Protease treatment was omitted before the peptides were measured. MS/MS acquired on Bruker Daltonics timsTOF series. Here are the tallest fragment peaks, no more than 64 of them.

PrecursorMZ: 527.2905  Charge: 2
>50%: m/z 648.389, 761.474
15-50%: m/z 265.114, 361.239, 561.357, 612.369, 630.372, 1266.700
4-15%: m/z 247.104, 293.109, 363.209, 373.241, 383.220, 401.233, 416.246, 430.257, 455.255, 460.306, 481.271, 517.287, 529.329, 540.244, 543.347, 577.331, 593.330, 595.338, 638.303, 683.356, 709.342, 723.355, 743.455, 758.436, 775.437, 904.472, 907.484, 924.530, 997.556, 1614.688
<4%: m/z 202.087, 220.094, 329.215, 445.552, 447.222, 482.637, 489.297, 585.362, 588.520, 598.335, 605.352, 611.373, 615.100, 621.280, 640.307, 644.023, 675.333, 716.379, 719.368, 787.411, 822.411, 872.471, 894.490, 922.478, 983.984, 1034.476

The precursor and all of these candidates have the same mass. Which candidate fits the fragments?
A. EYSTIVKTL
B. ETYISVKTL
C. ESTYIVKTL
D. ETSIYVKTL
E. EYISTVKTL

E.

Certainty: 99%
Peak assignments:
  648.389 y6
  761.474 y7
  265.114 a2
  361.239 y3
  561.357 y5
  630.372 y6-H2O
  904.472 b8-H2O
  293.109 b2
  416.246 internal STVK
  460.306 y4
  924.530 y8
  401.233 internal ISTV
  743.455 y7-H2O
  907.484 y8-NH3
  430.257 internal TVKT
  543.347 y5-H2O
  329.215 internal TVK
  894.490 a8
  922.478 b8
  675.333 b6-H2O